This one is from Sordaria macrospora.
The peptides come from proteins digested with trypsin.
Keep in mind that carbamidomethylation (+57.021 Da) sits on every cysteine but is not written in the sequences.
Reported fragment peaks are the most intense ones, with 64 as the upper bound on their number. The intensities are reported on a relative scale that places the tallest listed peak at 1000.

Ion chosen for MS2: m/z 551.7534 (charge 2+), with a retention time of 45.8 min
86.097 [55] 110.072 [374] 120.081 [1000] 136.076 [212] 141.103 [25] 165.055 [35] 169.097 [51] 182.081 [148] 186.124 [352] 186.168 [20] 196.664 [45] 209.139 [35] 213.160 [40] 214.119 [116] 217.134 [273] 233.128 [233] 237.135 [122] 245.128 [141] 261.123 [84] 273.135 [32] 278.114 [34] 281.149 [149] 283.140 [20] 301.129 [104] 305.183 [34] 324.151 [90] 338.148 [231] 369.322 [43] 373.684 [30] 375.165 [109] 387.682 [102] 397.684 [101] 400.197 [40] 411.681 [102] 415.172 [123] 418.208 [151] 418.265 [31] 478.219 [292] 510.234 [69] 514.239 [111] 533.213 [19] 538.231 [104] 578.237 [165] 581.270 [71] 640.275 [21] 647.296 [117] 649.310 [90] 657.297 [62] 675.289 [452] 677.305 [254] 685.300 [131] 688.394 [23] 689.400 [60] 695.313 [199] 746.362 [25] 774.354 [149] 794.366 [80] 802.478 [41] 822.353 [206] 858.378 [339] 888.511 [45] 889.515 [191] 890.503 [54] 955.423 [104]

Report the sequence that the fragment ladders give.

In neutral form, the 2+ precursor at m/z 551.7534 has a mass of 1101.492 Da.

y ladder from the C-terminus, baseline water + proton = 19.018:
y1 182.081: +163.063 = Y
y2 281.149: +99.068 = V
y3 418.208: +137.059 = H
y4 581.270: +163.062 = Y
y5 695.313: +114.043 = N
y6 858.378: +163.065 = Y
y7 955.423: +97.045 = P
From the last y ion up to MH+: 147.08 = F

b series from the N-terminal end, starting value H+ (1.007):
b2 245.128: +244.121 = a gap that may be F + P, or L/I + M (this step gives no order)
b? 685.300: +440.172 = a gap (residues unknown)
b? 822.353: +137.053 = H
Subtract the last b ion from the whole peptide (MH+, less water): 262.14 = a gap that may be V + Y (this step gives no order)

matched_peptide = FPYNYHVY; calculated_mass = 1101.492 Da.

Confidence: 0.99
Labelled peaks: imm H 110.072, imm F 120.081, imm Y 136.076, y1 182.081, internal HV-CO 209.139, a2 217.134, internal PY-CO 233.128, internal HV 237.135, b2 245.128, internal PY 261.123, internal YH-CO 273.135, internal YN 278.114, y2 281.149, internal YH 301.129, internal PYN 375.165, y3-H2O 400.197, b6++ 411.681, internal NYH 415.172, y3 418.208, y7++ 478.219, internal NYHV 514.239, internal PYNY 538.231, internal YNYH 578.237, y4 581.270, internal PYNYH 675.289, b5 685.300, y5 695.313, internal PYNYHV 774.354, a6 794.366, b6 822.353, y6 858.378, y7 955.423